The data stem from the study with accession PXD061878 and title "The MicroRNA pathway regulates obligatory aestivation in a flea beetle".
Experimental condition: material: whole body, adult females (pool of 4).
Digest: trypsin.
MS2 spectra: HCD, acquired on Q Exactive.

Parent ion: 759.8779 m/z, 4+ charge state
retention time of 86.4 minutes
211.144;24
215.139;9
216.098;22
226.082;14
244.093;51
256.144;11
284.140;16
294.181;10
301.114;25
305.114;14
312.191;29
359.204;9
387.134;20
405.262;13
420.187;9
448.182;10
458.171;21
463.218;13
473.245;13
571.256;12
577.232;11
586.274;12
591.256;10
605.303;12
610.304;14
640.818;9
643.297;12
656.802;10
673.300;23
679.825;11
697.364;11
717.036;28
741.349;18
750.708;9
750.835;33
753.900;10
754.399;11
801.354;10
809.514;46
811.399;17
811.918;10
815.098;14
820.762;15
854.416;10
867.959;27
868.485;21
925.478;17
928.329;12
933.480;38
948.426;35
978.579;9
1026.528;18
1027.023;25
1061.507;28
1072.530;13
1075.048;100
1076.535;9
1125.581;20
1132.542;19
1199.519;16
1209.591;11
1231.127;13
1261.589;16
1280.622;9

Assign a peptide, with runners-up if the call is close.
NEGFEPLTPWMLDLLAHFAIMHNPSR
Chance of being right: 99%

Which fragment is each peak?
1075.048 y18++, 244.093 b2, 933.480 y16++, 312.191 internal PLT, 717.036 y18+++, 867.959 y15++, 301.114 b3, 1027.023 y17++ 13C, 211.144 internal PL, 216.098 a2, 1125.581 y19++, 1026.528 y17++, 741.349 y6, 925.478 y8, 284.140 internal PW, 820.762 y21+++, 226.082 b2-H2O, 610.304 y5, 473.245 y4, 1072.530 y9, 605.303 y10++, 697.364 y12++, 754.399 y13++ 13C, 256.144 internal PW-CO, 577.232 b5, 1209.591 y10, 753.900 y13++, 854.416 y7, 294.181 internal PLT-H2O, 448.182 b4, 1280.622 y11, 359.204 y3, 750.708 y19+++, 420.187 a4, 640.818 y11++, 215.139 internal LT

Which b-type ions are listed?
b2, b3, b4 and b5.